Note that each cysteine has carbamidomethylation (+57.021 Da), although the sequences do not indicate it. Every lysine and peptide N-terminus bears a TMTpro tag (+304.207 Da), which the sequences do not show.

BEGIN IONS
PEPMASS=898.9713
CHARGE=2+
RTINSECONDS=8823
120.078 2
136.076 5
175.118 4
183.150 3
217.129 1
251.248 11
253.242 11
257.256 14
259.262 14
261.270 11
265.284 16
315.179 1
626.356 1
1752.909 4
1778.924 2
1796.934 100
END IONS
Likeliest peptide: GYTPIYTPFFMR, 60%; none of these, 40%
Neutral mass: 1795.928 Da
Interpreted peaks:
1796.934 precursor
136.076 imm(Y)
175.118 y1
120.078 imm(F)
626.356 b3

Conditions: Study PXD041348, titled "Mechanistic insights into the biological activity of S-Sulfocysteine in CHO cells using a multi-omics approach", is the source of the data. The sample was obtained from Cricetulus griseus. Recorded for this sample: run type: fraction series; strain: CHO-K1 GS; material: cells; extract: tryptic peptides, high pH reversed-phase fraction; fraction: fraction 4. Enzyme used for proteolysis: trypsin. Acquisition instrument: timsTOF Pro.